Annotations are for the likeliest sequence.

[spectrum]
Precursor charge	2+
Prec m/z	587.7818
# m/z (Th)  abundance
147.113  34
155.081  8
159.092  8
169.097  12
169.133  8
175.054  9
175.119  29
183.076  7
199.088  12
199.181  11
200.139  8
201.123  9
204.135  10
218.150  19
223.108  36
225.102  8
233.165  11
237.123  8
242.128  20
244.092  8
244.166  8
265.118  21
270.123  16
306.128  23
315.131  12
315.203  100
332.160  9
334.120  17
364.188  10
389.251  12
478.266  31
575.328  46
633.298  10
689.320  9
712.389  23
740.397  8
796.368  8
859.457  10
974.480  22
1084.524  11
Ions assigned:
y1 147.113
W immonium 159.092
y2-H2O 200.139
y2-NH3 201.123
y2 218.150
b2-CH4SO 270.123
a2 306.128
y3 315.203
internal YPA 332.160
b2 334.120
internal TYV 364.188
y4 478.266
y6 740.397
b6-CH4SO 796.368
Candidate peptides: {"M[Oxidation]WTYVYPAK": 0.99}
Modified residues: oxidation on M1
Formula: C57H79N11O14S
Precursor mass error: -3.2 ppm
Matched intensity: 44%
Cleavages seen: 6 of 8
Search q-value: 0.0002
Taxon: Homo sapiens
Measured neutral mass: 1173.549 Da

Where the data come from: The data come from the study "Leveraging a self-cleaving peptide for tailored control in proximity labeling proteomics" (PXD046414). The sample comes from Homo sapiens. Cleaved with trypsin. The spectra were recorded on Q Exactive HF. Processing: isotope clusters collapsed and converted to charge 1; other peaks left as measured.